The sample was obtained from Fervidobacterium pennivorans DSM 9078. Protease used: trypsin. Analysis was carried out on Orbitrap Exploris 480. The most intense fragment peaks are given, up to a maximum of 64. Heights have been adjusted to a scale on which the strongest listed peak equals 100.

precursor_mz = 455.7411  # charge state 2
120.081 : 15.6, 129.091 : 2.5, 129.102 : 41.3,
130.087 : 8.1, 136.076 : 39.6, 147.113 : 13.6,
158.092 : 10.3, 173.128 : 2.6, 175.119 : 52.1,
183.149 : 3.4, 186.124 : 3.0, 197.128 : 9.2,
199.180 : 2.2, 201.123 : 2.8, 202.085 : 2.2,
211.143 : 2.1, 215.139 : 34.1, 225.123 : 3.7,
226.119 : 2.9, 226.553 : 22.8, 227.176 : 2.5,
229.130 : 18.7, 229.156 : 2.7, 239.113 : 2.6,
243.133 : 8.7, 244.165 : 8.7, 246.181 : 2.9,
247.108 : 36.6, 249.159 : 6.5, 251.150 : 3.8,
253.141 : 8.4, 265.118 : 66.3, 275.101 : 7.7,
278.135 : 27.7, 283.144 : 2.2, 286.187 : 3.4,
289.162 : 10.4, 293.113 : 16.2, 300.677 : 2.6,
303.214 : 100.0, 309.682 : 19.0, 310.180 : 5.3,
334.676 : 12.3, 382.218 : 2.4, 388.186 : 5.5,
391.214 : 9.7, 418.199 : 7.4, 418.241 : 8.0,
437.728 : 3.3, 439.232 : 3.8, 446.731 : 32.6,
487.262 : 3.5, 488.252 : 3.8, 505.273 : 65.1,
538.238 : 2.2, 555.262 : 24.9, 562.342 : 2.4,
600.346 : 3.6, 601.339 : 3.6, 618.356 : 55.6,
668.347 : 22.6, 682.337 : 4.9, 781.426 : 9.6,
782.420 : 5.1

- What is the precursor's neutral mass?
  Neutral mass: 909.468 Da; formula: (m/z − 1.00728) × 2.

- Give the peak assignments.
  y1 +R (175.12) | y2 +N (289.16) | y3 +E (418.20) | y4 +H (555.26) | y4^2+ (278.14) | y5 +L (668.35) | y5^2+ (334.68) | y6 +I (781.43) | y6^2+ (391.21) | b2 +EI (243.13) | y1-NH3 (158.09) | y4-NH3 (538.24) | y6-H2O^2+ (382.22) | b2-H2O (225.12) | a2 (215.14) | p-H2O^2+ (446.73)

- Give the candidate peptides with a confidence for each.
  EILHENR
ID confidence: 0.99